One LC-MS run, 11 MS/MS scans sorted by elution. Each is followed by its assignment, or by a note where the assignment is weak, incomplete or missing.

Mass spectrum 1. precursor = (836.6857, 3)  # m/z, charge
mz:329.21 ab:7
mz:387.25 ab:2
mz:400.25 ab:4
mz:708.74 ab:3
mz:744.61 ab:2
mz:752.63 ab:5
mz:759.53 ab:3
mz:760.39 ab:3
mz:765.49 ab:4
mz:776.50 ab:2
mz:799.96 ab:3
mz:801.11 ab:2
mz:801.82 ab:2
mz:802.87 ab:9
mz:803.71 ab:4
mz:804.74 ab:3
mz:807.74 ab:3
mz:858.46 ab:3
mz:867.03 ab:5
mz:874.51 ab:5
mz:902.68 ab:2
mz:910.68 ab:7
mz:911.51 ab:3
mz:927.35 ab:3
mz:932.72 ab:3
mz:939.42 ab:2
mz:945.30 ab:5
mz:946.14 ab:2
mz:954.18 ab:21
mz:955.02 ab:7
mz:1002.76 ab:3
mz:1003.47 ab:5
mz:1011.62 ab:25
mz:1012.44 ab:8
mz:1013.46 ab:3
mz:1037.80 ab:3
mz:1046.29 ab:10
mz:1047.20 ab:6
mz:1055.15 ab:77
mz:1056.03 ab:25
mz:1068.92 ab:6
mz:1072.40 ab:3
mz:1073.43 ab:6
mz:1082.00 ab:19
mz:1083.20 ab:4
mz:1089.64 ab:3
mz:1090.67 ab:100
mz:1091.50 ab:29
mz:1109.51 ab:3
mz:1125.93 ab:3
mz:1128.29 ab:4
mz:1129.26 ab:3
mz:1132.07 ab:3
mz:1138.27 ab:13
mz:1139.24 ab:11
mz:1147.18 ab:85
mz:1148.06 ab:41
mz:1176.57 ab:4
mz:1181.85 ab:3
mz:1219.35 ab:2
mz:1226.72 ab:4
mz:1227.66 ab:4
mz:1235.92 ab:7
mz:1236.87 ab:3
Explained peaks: none made
Rank 1: not identified

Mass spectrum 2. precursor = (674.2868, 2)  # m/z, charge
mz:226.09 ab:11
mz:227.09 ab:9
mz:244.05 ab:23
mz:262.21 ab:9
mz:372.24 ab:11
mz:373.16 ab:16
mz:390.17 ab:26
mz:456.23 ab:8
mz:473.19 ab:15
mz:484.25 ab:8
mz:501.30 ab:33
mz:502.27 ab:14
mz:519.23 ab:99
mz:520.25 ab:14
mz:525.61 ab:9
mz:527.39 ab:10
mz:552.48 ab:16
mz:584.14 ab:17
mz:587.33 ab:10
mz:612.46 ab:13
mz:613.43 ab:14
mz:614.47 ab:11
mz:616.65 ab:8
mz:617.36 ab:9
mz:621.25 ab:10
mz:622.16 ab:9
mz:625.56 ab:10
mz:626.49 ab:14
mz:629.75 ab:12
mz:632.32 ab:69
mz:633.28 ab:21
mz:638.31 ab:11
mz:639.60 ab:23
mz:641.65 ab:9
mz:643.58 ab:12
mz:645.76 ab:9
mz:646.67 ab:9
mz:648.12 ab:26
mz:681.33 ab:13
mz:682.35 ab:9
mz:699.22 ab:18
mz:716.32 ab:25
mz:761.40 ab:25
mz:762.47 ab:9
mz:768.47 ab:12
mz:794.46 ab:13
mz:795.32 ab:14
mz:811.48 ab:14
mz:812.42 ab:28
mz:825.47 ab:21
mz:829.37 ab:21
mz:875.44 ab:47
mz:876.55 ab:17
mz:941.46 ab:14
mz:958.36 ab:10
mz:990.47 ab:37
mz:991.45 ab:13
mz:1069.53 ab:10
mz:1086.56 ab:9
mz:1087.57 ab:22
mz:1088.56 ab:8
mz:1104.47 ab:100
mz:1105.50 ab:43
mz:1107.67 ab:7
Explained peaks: 262.21 -> y2, 390.17 -> y3, 519.23 -> y4, 632.32 -> y5, 761.40 -> y6, 875.44 -> y7, 990.47 -> y8, 1104.47 -> y9, 616.65 -> y10^2, 244.05 -> b2, 473.19 -> b4, 587.33 -> b5, 716.32 -> b6, 829.37 -> b7, 958.36 -> b8, 373.16 -> y3-NH3, 501.30 -> y4-H2O, 226.09 -> b2-H2O, 456.23 -> b4-NH3, 699.22 -> b6-NH3, 812.42 -> b7-NH3, 941.46 -> b8-NH3, 372.24 -> y3-H2O or y6-H2O^2, 1086.56 -> b9 or y9-H2O, 520.25 -> y4 iso1, 633.28 -> y5 iso1, 762.47 -> y6 iso1, 876.55 -> y7 iso1, 991.45 -> y8 iso1, 1105.50 -> y9 iso1
Rank 1: N[Deamidated]QNDNEIEQDK, probability 75% / NQ[Deamidated]NDNEIEQDK, probability 15% / NQN[Deamidated]DNEIEQDK, probability 10%
The doubt is over which residue is modified.

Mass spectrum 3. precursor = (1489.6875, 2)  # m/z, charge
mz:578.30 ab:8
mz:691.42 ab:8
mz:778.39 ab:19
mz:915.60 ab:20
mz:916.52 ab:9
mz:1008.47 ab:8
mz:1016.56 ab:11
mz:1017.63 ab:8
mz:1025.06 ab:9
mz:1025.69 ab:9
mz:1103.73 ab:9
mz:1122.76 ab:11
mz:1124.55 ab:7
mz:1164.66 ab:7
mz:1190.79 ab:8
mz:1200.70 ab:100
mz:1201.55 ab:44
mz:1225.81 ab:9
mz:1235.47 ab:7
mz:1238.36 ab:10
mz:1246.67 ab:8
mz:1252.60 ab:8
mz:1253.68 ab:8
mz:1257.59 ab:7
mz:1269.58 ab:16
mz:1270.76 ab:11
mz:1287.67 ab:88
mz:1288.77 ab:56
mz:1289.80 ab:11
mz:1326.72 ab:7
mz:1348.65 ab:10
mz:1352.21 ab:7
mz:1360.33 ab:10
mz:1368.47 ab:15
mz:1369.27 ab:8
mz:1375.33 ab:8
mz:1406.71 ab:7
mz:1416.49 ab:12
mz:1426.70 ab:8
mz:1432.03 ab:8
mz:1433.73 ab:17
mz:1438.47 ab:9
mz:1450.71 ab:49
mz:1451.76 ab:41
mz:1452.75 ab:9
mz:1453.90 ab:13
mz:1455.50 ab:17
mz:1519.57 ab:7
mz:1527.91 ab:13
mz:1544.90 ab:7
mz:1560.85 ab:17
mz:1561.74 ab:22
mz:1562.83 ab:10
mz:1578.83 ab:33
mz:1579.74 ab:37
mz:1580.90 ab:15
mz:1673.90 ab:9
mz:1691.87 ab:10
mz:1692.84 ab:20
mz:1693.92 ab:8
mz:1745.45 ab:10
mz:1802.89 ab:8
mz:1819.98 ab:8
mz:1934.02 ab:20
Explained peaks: 578.30 -> y5, 691.42 -> y6, 778.39 -> y7, 915.60 -> y8, 1016.56 -> y9, 1103.73 -> y10, 1200.70 -> y11, 1287.67 -> y12, 1450.71 -> y13, 1578.83 -> y14, 1691.87 -> y15, 1819.98 -> y16, 1934.02 -> y17, 1246.67 -> y22^2, 1368.47 -> y24^2, 1433.73 -> y13-NH3, 1560.85 -> y14-H2O, 1561.74 -> y14-NH3, 1673.90 -> y15-H2O, 1802.89 -> y16-NH3, 1269.58 -> b11-NH3, 916.52 -> y8 iso1, 1017.63 -> y9 iso1, 1201.55 -> y11 iso1, 1270.76 -> b11-NH3 iso1, 1288.77 -> y12 iso1, 1451.76 -> y13 iso1, 1562.83 -> y14-NH3 iso1, 1579.74 -> y14 iso1
Rank 1: LENENQSDNNQIQYSPSTHSLTTNSR picked at isotope +1, probability 95%
Chemical formula: C120H189N39O50; Share of listed intensity explained: 68%; Backbone bonds with an ion: 15 of 25; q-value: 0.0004

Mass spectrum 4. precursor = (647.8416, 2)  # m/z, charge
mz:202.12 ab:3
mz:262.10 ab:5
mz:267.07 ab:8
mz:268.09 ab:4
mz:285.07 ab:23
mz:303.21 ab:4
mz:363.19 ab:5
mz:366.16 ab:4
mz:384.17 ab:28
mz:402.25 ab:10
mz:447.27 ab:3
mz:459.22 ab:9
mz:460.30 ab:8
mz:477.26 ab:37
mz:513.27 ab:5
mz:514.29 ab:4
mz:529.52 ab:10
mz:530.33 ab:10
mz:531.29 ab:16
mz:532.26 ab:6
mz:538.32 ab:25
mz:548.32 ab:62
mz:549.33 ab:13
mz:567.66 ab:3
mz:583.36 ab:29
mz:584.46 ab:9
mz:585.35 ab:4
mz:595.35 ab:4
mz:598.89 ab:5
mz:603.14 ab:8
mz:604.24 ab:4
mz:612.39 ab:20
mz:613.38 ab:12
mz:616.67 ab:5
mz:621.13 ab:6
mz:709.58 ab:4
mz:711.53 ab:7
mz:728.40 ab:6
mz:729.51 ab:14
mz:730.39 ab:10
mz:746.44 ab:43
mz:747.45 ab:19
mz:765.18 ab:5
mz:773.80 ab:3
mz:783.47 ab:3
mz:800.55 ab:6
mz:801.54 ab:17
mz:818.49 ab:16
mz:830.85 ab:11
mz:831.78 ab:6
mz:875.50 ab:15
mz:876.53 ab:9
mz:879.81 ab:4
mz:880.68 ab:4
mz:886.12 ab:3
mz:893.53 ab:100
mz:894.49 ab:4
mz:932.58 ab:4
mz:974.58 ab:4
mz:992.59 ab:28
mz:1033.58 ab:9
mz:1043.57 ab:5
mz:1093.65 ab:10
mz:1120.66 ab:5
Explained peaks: 262.10 -> y2, 363.19 -> y3, 477.26 -> y4, 548.32 -> y5, 746.44 -> y7, 893.53 -> y8, 447.27 -> y8^2, 992.59 -> y9, 1093.65 -> y10, 202.12 -> b2, 303.21 -> b3, 402.25 -> b4, 549.33 -> b5, 747.45 -> b7, 818.49 -> b8, 932.58 -> b9, 1033.58 -> b10, 1120.66 -> b11, 459.22 -> y4-H2O, 728.40 -> y7-H2O, 875.50 -> y8-H2O, 974.58 -> y9-H2O, 538.32 -> y10-H2O^2, 285.07 -> b3-H2O, 384.17 -> b4-H2O, 800.55 -> b8-H2O, 801.54 -> b8-NH3, 531.29 -> b5-H2O or y5-NH3, 729.51 -> b7-H2O or y7-NH3, 894.49 -> y8 iso1
Rank 1: NSTVFVVANTSR, probability 99%
Chemical formula: C55H91N17O19; Share of listed intensity explained: 69%; Backbone bonds with an ion: 9 of 11; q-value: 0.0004

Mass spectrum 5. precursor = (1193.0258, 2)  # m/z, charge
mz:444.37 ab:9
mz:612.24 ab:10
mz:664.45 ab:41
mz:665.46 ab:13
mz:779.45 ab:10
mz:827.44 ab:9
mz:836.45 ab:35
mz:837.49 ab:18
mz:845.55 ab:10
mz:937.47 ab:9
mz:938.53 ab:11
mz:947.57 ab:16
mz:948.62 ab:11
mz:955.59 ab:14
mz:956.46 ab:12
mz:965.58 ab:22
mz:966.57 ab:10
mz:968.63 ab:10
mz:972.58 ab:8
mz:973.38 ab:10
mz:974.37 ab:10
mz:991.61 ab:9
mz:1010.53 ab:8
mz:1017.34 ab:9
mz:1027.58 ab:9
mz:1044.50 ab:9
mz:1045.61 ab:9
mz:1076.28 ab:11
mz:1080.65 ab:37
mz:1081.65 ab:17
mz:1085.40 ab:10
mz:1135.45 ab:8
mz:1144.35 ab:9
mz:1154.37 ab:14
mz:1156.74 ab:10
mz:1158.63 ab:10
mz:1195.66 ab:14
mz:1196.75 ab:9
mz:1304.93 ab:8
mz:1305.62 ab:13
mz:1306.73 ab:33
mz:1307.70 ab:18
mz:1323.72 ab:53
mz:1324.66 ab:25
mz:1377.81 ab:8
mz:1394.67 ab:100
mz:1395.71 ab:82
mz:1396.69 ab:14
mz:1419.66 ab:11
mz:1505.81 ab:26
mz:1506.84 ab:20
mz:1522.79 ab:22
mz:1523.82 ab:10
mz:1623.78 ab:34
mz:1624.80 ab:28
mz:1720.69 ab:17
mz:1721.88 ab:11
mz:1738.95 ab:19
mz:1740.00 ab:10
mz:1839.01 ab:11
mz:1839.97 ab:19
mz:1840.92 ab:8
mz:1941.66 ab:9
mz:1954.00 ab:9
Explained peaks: 444.37 -> y4, 664.45 -> y6, 779.45 -> y7, 836.45 -> y8, 965.58 -> y9, 1080.65 -> y10, 1195.66 -> y11, 1323.72 -> y12, 1394.67 -> y13, 1522.79 -> y14, 1623.78 -> y15, 1738.95 -> y16, 1839.97 -> y17, 1954.00 -> y18, 1135.45 -> y21^2, 991.61 -> b9, 1305.62 -> b12, 1941.66 -> b18, 947.57 -> y9-H2O, 968.63 -> y18-H2O^2, 845.55 -> b8-H2O, 973.38 -> b9-H2O, 974.37 -> b9-NH3, 1044.50 -> b10-H2O, 665.46 -> y6 iso1, 837.49 -> y8 iso1, 948.62 -> y9-H2O iso1, 966.57 -> y9 iso1, 1081.65 -> y10 iso1, 1196.75 -> y11 iso1, 1324.66 -> y12 iso1, 1395.71 -> y13 iso1, 1523.82 -> y14 iso1, 1624.80 -> y15 iso1, 1740.00 -> y16 iso1, 1840.92 -> y17 iso1
Rank 1: N[Deamidated]TTNNTN[Deamidated]TQAQDDEGDGYLALK, probability 30% / NTTN[Deamidated]NTN[Deamidated]TQAQDDEGDGYLALK, probability 25% / NTTNN[Deamidated]TNTQAQDDEGDGYLALK picked at isotope +1, probability 10% / NTTNN[Deamidated]TN[Deamidated]TQAQDDEGDGYLALK, probability 10% / another sequence or form, probability 25%

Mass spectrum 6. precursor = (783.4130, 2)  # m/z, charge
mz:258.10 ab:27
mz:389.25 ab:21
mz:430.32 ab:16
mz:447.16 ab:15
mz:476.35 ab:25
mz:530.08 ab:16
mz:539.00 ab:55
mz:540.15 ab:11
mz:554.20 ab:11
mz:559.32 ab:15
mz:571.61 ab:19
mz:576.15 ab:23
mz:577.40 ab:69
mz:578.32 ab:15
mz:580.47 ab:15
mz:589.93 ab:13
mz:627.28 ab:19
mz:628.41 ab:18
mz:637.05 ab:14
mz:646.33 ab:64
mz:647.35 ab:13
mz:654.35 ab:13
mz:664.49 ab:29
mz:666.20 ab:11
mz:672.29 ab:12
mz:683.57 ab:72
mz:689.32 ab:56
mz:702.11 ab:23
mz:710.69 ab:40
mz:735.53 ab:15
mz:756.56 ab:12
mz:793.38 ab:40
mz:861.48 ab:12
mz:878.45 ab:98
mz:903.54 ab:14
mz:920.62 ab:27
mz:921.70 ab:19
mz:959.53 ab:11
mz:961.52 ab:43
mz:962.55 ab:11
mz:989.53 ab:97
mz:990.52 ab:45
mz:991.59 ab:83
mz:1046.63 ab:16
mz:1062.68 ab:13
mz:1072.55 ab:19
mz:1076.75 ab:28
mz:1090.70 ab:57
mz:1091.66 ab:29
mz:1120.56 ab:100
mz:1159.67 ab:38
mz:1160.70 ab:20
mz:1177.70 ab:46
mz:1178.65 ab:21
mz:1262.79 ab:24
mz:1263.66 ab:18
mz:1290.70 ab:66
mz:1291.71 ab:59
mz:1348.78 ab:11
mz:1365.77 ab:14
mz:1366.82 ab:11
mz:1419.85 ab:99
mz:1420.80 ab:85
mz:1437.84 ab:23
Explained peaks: 389.25 -> y3, 476.35 -> y4, 577.40 -> y5, 920.62 -> y8, 1076.75 -> y9, 539.00 -> y9^2, 1365.77 -> y12, 683.57 -> y12^2, 646.33 -> b6, 793.38 -> b7, 989.53 -> b9, 1090.70 -> b10, 1177.70 -> b11, 1290.70 -> b12, 1419.85 -> b13, 710.69 -> b13^2, 559.32 -> y5-H2O, 756.56 -> y7-NH3, 903.54 -> y8-NH3, 1348.78 -> y12-NH3, 1072.55 -> b10-H2O, 1159.67 -> b11-H2O, 1062.68 -> a10, 1262.79 -> a12, 578.32 -> y5 iso1, 647.35 -> b6 iso1, 921.70 -> y8 iso1, 990.52 -> b9 iso1, 1091.66 -> b10 iso1, 1160.70 -> b11-H2O iso1, 1178.65 -> b11 iso1, 1291.71 -> b12 iso1, 1366.82 -> y12 iso1, 1420.80 -> b13 iso1
Rank 1: SLSSDRFPVTSLEK, probability 99%
Chemical formula: C68H112N18O24; Share of listed intensity explained: 62%; Backbone bonds with an ion: 9 of 13; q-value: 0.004

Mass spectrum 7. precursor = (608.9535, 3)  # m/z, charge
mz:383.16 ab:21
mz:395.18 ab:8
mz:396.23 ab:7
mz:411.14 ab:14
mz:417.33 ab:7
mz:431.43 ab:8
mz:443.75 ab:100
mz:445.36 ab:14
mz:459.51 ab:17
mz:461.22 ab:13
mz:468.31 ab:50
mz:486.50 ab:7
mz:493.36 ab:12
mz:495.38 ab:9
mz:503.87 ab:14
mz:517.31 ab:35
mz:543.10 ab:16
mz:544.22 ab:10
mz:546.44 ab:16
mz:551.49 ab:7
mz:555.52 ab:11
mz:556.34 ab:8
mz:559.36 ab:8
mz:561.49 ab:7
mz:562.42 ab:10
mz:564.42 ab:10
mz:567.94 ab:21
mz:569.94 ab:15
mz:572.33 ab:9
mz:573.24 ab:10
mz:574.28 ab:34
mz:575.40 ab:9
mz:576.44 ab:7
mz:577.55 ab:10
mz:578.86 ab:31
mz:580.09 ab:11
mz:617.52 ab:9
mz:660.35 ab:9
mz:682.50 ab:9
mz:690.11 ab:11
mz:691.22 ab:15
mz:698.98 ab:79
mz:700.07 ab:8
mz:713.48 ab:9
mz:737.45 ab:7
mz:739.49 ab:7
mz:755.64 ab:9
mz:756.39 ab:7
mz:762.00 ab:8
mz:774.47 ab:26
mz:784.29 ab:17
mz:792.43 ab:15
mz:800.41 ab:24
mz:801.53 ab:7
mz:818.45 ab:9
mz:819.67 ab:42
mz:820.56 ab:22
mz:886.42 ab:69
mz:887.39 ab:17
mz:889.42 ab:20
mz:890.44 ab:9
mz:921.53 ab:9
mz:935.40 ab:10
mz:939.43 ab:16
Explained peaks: 383.16 -> y3, 660.35 -> y5, 395.18 -> y6^2, 886.42 -> y7, 443.75 -> y7^2, 517.31 -> y8^2, 567.94 -> y9^2, 617.52 -> y10^2, 698.98 -> y11^2, 755.64 -> y12^2, 792.43 -> b7, 939.43 -> b8, 411.14 -> b4-H2O, 574.28 -> b5-H2O or b10-H2O^2, 887.39 -> y7 iso1
Rank 1: EADIYVTFPENYQVH, probability 99%
Chemical formula: C84H117N19O27; Share of listed intensity explained: 42%; Backbone bonds with an ion: 9 of 14; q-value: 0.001

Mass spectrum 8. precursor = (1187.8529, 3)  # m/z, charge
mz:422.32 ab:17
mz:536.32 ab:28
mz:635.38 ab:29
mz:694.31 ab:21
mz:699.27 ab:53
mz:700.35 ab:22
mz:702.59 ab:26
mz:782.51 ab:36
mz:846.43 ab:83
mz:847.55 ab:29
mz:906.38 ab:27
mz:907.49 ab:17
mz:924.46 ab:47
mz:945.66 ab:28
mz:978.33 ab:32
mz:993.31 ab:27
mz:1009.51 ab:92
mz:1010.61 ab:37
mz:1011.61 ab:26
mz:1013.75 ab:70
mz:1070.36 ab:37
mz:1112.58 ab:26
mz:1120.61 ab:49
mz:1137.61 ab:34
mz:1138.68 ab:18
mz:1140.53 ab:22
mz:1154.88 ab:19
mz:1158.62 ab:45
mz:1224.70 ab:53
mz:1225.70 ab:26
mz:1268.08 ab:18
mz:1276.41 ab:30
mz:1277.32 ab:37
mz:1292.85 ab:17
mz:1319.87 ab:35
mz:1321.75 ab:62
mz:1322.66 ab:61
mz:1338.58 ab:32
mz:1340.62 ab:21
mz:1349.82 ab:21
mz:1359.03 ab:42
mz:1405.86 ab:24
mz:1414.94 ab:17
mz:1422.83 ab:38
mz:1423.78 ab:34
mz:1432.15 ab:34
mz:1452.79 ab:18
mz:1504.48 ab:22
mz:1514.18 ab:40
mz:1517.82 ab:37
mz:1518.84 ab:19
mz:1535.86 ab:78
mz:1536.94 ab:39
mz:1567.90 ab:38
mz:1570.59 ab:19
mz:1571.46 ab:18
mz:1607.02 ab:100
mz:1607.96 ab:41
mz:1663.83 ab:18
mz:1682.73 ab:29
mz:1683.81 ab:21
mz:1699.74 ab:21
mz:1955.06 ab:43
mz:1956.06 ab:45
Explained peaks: 422.32 -> y4, 536.32 -> y5, 699.27 -> y6, 846.43 -> y7, 1009.51 -> y8, 1137.61 -> y9, 1224.70 -> y10, 1338.58 -> y11, 1452.79 -> y12, 1567.90 -> y13, 1682.73 -> y14, 978.33 -> y17^2, 1013.75 -> y18^2, 1070.36 -> y19^2, 1276.41 -> y22^2, 1319.87 -> y23^2, 924.46 -> b8, 1158.62 -> b10, 1321.75 -> b11, 1422.83 -> b12, 1535.86 -> b13, 1607.02 -> b14, 1663.83 -> b15, 1277.32 -> b23^2, 1359.03 -> b24^2, 1432.15 -> b25^2, 1570.59 -> b27^2, 1140.53 -> b10-H2O, 1405.86 -> b12-NH3, 1517.82 -> b13-H2O, 1349.82 -> b24-H2O^2, 906.38 -> y15^2 or b8-H2O, 700.35 -> y6 iso1, 847.55 -> y7 iso1, 1010.61 -> y8 iso1, 1138.68 -> y9 iso1, 1225.70 -> y10 iso1, 1322.66 -> b11 iso1, 1423.78 -> b12 iso1, 1536.94 -> b13 iso1, 1607.96 -> b14 iso1, 1683.81 -> y14 iso1
Rank 1: SHMPQETISFYTIAGSQ[Deamidated]DDNNSQYFYNGAM[Oxidation]K, probability 50% / SHMPQETISFYTIAGSQDDN[Deamidated]NSQYFYNGAM[Oxidation]K, probability 20% / SHMPQETISFYTIAGSQDDNNSQYFYNGAM[Oxidation]K picked at isotope +1, probability 10% / another sequence or form, probability 20%

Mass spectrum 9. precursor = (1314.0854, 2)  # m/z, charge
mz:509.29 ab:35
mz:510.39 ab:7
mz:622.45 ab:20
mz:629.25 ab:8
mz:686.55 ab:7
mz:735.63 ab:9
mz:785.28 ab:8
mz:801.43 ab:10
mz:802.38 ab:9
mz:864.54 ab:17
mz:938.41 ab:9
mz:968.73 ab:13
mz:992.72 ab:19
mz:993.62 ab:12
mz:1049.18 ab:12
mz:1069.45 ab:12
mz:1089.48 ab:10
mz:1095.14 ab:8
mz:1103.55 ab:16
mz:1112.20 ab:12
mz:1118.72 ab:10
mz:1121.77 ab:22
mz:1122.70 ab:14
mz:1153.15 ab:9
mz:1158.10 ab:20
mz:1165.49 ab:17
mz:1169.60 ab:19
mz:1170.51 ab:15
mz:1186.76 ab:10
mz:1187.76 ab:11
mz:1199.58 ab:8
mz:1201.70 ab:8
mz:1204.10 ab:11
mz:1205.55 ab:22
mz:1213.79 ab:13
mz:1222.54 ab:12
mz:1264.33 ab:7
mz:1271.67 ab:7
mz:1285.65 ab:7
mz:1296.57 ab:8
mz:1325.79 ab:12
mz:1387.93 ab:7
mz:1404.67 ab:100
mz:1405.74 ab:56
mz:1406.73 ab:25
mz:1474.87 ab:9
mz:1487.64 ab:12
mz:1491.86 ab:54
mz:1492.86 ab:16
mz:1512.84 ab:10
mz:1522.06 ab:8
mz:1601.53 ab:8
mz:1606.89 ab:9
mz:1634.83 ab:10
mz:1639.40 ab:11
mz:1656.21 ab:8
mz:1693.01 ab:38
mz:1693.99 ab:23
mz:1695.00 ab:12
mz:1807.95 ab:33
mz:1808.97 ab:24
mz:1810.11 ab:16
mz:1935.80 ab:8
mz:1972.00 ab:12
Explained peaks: 509.29 -> y4, 622.45 -> y5, 735.63 -> y6, 864.54 -> y7, 993.62 -> y8, 1492.86 -> y12, 1606.89 -> y13, 1807.95 -> y15, 1935.80 -> y16, 968.73 -> y16^2, 1169.60 -> y21^2, 1222.54 -> b13, 1634.83 -> b16, 1387.93 -> y11-H2O, 1474.87 -> y12-H2O, 1204.10 -> y22-H2O^2, 1205.55 -> b13-NH3, 1487.64 -> b15-H2O, 510.39 -> y4 iso1, 1808.97 -> y15 iso1
Rank 1: N[Deamidated]SSNSGGSQNSNSPWEQ[Deamidated]EIISQFK, probability 60% / NSSN[Deamidated]SGGSQNSNSPWEQ[Deamidated]EIISQFK, probability 20% / NSSNSGGSQN[Deamidated]SNSPWEQ[Deamidated]EIISQFK, probability 10%
The doubt is over which residue is modified.

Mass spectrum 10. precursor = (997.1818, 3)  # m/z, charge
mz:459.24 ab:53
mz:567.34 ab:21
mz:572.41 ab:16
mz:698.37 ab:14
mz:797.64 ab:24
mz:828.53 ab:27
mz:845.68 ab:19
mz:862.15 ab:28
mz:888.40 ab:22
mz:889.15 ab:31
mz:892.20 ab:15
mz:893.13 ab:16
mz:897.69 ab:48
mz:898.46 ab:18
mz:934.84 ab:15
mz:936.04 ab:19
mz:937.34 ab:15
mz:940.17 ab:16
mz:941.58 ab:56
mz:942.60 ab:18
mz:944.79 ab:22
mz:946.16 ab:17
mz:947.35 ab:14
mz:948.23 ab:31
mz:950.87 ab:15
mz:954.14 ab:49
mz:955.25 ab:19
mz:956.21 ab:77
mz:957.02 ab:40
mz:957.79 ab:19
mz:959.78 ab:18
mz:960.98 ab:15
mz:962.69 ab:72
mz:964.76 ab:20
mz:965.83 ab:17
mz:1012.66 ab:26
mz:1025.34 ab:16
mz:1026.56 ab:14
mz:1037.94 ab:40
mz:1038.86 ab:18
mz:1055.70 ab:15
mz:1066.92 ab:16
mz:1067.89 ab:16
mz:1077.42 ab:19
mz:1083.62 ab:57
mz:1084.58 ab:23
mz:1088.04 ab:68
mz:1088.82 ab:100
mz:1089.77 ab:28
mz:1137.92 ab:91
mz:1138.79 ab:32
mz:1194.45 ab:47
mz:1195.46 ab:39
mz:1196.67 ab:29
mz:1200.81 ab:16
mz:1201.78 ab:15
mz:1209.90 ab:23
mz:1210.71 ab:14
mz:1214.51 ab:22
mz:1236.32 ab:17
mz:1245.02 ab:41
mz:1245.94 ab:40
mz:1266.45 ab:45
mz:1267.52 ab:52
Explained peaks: none made
Rank 1: unknown

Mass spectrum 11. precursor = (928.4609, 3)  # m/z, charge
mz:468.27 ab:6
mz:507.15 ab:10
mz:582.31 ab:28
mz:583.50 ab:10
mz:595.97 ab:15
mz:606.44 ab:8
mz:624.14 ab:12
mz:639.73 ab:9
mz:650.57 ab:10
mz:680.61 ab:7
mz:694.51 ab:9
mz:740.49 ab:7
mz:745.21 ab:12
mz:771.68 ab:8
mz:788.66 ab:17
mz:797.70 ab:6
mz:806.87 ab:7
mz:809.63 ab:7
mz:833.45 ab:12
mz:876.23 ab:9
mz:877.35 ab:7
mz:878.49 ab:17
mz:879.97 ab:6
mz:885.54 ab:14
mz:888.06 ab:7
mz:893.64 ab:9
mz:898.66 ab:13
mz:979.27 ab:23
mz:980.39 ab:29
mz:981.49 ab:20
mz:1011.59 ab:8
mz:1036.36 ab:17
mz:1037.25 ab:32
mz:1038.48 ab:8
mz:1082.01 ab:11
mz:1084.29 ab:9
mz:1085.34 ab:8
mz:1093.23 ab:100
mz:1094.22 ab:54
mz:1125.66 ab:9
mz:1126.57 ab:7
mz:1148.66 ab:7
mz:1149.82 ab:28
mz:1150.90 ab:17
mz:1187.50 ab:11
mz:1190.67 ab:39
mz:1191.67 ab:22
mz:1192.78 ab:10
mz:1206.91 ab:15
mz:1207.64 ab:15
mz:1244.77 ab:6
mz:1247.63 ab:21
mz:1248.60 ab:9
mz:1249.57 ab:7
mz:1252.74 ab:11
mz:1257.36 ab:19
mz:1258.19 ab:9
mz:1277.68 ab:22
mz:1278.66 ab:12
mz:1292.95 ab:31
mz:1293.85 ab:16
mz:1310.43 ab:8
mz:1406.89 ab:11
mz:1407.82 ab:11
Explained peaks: 507.15 -> y4, 606.44 -> y5, 833.45 -> y7, 980.39 -> y8, 1190.67 -> y10, 595.97 -> y10^2, 1277.68 -> y11, 979.27 -> y17^2, 1036.36 -> y18^2, 1093.23 -> y19^2, 1149.82 -> y20^2, 1206.91 -> y21^2, 1257.36 -> y22^2, 1292.95 -> y23^2, 468.27 -> b5-H2O, 582.31 -> b6-NH3, 893.64 -> b17-H2O^2, 1252.74 -> b23-H2O^2, 583.50 -> b6-NH3 iso1, 981.49 -> y8 iso1, 1191.67 -> y10 iso1, 1278.66 -> y11 iso1
Rank 1: QAATNIIDSDNVIESPIFNIVNMDK, carrying a sodium ion in place of a proton (+21.982 Da) at an undetermined site, probability 90%

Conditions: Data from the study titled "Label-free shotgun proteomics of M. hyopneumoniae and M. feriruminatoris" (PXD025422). Species listed for the study: Mesomycoplasma hyopneumoniae 232 and Mycoplasma feriruminatoris. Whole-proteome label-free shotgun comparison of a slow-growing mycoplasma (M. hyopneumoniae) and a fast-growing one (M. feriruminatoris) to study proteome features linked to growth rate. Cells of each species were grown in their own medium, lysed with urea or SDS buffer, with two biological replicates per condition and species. The sample: strain: 232; material: cells; medium: Hayflick medium without glucose with 0.5% sodium pyruvate; time: 48 h growth. The digesting enzyme was trypsin. Spectra were recorded on LTQ Orbitrap Velos using CID fragmentation. Fragments were measured at unit resolution, so match them within 0.5 m/z.